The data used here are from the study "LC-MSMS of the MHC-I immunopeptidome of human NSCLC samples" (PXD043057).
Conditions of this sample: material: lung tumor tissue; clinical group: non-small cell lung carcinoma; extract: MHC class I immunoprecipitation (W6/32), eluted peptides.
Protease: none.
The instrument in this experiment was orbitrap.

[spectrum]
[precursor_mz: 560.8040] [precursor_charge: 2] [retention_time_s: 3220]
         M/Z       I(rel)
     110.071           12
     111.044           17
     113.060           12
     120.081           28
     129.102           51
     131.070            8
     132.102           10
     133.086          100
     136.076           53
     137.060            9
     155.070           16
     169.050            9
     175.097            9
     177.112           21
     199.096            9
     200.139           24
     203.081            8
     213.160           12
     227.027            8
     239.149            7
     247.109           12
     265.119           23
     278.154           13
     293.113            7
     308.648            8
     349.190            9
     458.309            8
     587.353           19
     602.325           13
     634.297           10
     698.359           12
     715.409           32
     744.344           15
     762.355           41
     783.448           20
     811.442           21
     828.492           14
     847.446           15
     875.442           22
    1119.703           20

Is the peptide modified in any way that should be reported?
No modification to report.

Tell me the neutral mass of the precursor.
The value is 1119.593 Da, the product of (m/z − 1.00728) and 2.

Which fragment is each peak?
- Imm-Y, 136.076
- y6, 715.409
- a2, 265.119
- y5, 587.353
- y7, 828.492
- y1, 132.102
- y4, 458.309
- b2, 293.113

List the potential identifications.
EYLQEVARI
Reliability: 0.99

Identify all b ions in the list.
b2.

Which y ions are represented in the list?
y1, y4, y5, y6 and y7.